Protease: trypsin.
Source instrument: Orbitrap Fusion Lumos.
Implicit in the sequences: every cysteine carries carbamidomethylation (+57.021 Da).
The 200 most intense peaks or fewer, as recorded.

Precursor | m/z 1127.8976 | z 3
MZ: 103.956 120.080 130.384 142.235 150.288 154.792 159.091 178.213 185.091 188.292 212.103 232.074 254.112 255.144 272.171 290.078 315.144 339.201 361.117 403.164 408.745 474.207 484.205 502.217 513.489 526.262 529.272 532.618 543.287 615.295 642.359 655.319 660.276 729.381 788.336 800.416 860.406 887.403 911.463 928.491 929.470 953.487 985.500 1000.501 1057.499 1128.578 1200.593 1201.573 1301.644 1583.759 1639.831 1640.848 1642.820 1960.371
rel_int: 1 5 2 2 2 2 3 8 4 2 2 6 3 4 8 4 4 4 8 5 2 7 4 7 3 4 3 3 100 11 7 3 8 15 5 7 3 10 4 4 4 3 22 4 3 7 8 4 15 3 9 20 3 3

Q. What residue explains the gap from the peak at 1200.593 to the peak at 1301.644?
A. The gap comes to 101.051. The residue that fits is threonine (T), residue mass 101.048.

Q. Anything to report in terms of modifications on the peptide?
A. No, none to report.

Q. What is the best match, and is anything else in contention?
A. ACELWQVLGAPSSTELPLQTSQGQASVPSSPR - high, 99%

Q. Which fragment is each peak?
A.
ion	m/z
Imm-W	159.091
int. PS	185.091
b2	232.074
y2-NH3	255.144
y2	272.171
int. CE	290.078
int. WQ	315.144
int. PLQ	339.201
b3	361.117
int. CEL	403.164
b4	474.207
y5-NH3	526.262
y5	543.287
int. PSSTEL	615.295
y6	642.359
b5	660.276
y7	729.381
b6	788.336
y8	800.416
b7	887.403
y9-NH3	911.463
y9	928.491
y10	985.500
b8	1000.501
b9	1057.499
y12	1200.593
y13	1301.644
y16	1639.831

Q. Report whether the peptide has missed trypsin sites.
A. There are none.